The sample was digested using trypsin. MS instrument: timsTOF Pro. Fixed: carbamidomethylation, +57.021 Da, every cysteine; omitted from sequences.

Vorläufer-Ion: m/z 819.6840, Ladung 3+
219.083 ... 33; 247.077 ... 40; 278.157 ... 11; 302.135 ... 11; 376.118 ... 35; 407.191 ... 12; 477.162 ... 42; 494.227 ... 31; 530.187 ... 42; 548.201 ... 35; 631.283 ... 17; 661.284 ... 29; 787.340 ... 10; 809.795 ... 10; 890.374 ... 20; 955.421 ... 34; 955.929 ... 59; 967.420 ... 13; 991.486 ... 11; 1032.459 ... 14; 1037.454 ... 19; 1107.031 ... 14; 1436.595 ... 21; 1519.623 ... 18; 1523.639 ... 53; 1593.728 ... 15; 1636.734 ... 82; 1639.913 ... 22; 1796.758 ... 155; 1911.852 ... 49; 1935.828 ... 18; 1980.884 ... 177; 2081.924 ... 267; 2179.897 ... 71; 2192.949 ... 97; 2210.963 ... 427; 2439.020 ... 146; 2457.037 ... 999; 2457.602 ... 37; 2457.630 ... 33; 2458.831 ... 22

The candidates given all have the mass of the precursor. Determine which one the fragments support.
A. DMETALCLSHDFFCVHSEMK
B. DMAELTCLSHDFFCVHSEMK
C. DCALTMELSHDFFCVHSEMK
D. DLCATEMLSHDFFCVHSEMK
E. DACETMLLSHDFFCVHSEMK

Which one? A, DMETALCLSHDFFCVHSEMK. Number of matched b and y ions: 20 for A, 14 for B, 10 for C, 10 for D and 10 for E.

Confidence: almost certain
Identified fragments: [(278.16, "y2+"), (407.19, "y3+"), (494.23, "y4+"), (631.28, "y5+"), (890.37, "y7+"), (1037.45, "y8+"), (1436.60, "y11+"), (1523.64, "y12+"), (1636.73, "y13+"), (1796.76, "y14+"), (955.42, "y15++"), (1980.88, "y16+"), (2081.92, "y17+"), (2210.96, "y18+"), (247.08, "b2+"), (376.12, "b3+"), (477.16, "b4+"), (548.20, "b5+"), (661.28, "b6+"), (2179.90, "b18+"), (1032.46, "y17-H2O++"), (2192.95, "y18-H2O+"), (530.19, "b5-H2O+"), (219.08, "a2+"), (2457.04, "p+"), (302.14, "int(ETA)"), (955.93, "y15++ iso1")]